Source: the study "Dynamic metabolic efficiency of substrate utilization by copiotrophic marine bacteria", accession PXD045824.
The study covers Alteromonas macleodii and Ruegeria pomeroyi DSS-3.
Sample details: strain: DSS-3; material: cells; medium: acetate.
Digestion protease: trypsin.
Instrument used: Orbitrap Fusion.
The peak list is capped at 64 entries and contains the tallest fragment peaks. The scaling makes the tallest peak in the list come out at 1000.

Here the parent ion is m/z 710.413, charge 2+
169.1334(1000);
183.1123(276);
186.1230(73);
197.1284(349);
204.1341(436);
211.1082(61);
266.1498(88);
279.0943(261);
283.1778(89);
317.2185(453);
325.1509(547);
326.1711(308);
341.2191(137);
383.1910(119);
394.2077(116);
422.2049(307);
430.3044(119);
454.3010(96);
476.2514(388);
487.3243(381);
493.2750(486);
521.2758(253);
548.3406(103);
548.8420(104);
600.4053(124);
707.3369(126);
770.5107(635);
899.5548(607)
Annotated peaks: 169.1334 = int. PV-CO, 183.1123 = a2, 186.1230 = y2-H2O, 197.1284 = int. PV, 204.1341 = y2, 211.1082 = b2, 317.2185 = y3, 325.1509 = b3, 326.1711 = int. PVE, 341.2191 = int. GLLG, 383.1910 = int. PVEG, 394.2077 = a4, 422.2049 = b4, 430.3044 = y4, 487.3243 = y5, 493.2750 = a5, 521.2758 = b5, 548.3406 = y11²⁺, 548.8420 = y11²⁺+i, 600.4053 = y6, 707.3369 = b7, 770.5107 = y8, 899.5548 = y9
Best hit: [Gln->pyro-Glu]-QVNPVEGLLGLLGK (confident, 99%)
Formula: C65H110N16O19 | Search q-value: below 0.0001